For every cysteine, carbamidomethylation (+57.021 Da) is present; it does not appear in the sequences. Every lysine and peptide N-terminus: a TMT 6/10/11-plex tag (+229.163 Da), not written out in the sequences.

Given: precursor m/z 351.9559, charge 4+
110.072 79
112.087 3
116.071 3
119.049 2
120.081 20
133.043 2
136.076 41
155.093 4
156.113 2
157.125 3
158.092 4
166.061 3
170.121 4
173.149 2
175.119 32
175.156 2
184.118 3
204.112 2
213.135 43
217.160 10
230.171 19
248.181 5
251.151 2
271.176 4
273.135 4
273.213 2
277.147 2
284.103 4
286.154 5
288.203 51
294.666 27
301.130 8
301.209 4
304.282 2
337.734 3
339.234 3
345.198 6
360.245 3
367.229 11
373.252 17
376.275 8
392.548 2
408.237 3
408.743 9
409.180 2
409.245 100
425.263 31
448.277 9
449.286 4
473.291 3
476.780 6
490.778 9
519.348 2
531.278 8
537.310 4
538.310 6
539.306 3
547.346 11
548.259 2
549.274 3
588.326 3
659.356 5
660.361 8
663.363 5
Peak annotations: {"y1 +R": 175.119, "y2 +L": 288.203, "y3 +H": 425.263, "y3++": 213.135, "y4 +Y": 588.326, "y4++": 294.666, "b1 +D": 345.198, "b3++ +KD": 409.245, "b4++ +Y": 490.778, "y1-NH3": 158.092, "y2-NH3": 271.176, "y3-NH3": 408.237, "y4-NH3++": 286.154, "int. HL": 251.151, "int. YH-CO": 273.135, "int. YH": 301.130, "int. KD": 473.291, "immonium H": 110.072, "immonium R-NH3": 112.087, "immonium Y": 136.076, "tag ion": 230.171}
Candidate: DKDYHLR (confidence 0.99)
Molecular formula: C57[13C]8H103N15[15N]2O17; Monoisotopic mass: 1403.7927 Da; Error: +1.3 ppm; Intensity explained: 69%; Bonds covered: 5 of 6; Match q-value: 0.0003; Order not fixed by the main ion series: K2-D3

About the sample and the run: Taxon: Rattus norvegicus. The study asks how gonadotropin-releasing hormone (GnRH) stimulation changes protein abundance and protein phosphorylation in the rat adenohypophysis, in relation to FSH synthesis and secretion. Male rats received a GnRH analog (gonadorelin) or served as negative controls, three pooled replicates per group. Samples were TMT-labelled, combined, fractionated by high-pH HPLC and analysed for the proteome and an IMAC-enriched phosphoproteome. The protease used was trypsin. Acquisition details: instrument Q Exactive HF, fragmentation HCD.